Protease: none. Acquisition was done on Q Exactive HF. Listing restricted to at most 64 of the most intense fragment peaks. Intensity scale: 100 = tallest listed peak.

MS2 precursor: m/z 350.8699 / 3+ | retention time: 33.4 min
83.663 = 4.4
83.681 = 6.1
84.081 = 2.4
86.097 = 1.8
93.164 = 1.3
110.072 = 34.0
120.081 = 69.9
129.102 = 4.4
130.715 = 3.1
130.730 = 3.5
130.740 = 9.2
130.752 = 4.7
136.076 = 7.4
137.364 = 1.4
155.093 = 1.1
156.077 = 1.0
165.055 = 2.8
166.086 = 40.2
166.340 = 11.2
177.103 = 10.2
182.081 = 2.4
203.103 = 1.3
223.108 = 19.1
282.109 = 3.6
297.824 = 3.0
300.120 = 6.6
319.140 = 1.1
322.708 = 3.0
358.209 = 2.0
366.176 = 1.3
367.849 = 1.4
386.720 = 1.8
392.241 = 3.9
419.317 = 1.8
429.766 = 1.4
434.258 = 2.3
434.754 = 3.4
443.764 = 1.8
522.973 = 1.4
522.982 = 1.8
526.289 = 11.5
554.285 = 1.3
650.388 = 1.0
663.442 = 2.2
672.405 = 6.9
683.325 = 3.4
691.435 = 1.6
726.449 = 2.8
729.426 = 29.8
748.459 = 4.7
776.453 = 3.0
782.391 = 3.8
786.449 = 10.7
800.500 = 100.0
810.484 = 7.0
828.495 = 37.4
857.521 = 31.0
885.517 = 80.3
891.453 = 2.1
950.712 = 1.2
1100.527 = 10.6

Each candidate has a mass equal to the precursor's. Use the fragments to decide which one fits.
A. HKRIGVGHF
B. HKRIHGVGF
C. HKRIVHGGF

B - HKRIHGVGF. b and y ions with a match: 4 for A, 6 for B and 4 for C.

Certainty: 0.98
Fragment assignments:
- 84.08: imm K-17
- 86.10: imm L/I
- 110.07: imm H
- 120.08: imm F
- 166.09: y1
- 223.11: y2
- 434.26: b8-18^2
- 672.41: b5
- 729.43: b6
- 800.50: a7
- 810.48: b7-18
- 828.50: b7
- 857.52: a8
- 885.52: b8